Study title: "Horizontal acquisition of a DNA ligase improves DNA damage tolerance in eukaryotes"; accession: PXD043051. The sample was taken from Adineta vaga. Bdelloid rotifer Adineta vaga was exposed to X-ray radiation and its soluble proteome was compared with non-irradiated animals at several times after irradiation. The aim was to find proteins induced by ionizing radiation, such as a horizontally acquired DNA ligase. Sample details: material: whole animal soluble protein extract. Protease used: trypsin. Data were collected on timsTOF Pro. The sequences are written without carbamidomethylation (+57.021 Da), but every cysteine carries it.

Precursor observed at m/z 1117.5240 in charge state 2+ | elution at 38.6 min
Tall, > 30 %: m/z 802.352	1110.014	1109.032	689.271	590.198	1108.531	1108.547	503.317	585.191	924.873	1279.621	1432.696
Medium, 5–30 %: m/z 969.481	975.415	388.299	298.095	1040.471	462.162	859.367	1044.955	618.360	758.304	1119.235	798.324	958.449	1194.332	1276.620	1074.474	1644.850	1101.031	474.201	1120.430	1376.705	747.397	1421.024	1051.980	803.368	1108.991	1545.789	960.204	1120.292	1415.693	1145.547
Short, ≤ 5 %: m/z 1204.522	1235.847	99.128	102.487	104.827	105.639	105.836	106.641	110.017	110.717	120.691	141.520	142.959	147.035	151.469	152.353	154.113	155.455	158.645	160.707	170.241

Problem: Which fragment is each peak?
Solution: 298.095 is b2; 388.299 is y3; 503.317 is y4; 590.198 is b4; 689.271 is b5; 747.397 is y6; 802.352 is b6; 859.367 is b7; 958.449 is b8; 1108.531 is precursor-H2O^2+; 1108.991 is precursor-NH3^2+; 1109.032 is precursor-H2O^2+ isotope; 1276.620 is y11; 1415.693 is y13-NH3; 1432.696 is y13; 1545.789 is y14; 1644.850 is y15

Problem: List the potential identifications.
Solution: CHYEVLGVDQNATEDDLKK
Confidence: 0.99

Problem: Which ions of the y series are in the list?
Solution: y3, y4, y6, y11, y13, y14 and y15.

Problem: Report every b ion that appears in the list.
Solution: b2, b4, b5, b6, b7 and b8.